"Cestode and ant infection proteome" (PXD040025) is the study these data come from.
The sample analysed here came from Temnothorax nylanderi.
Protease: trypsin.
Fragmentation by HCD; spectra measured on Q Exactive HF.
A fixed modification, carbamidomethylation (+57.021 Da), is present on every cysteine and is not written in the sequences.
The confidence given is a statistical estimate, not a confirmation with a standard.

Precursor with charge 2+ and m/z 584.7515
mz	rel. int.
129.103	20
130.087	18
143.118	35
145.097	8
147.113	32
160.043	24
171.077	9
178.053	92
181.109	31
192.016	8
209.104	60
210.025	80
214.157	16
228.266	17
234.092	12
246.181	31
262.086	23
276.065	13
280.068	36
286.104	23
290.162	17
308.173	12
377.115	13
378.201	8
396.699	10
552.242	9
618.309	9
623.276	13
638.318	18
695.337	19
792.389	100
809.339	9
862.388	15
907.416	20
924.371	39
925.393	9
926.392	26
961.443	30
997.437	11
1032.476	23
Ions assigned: 129.103 is y1-H2O, 130.087 is y1-NH3, 147.113 is y1, 234.092 is a2, 262.086 is b2, 377.115 is b3, 378.201 is y4, 396.699 is y8^2, 638.318 is y6, 695.337 is y7, 792.389 is y8, 907.416 is y9
Candidate sequences:
#1 TCDPGPYGSSK (0.99)
PTMs: only the fixed ones
Formula: C48H73N13O19S
Theoretical neutral mass: 1167.4866 Da
Mass error: +1.5 ppm
Explained intensity: 29%
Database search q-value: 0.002
From protein: Uncharacterized protein LOC112453007 (LOC112453007, A0A6J1PIA9)
Protein positions: 54-64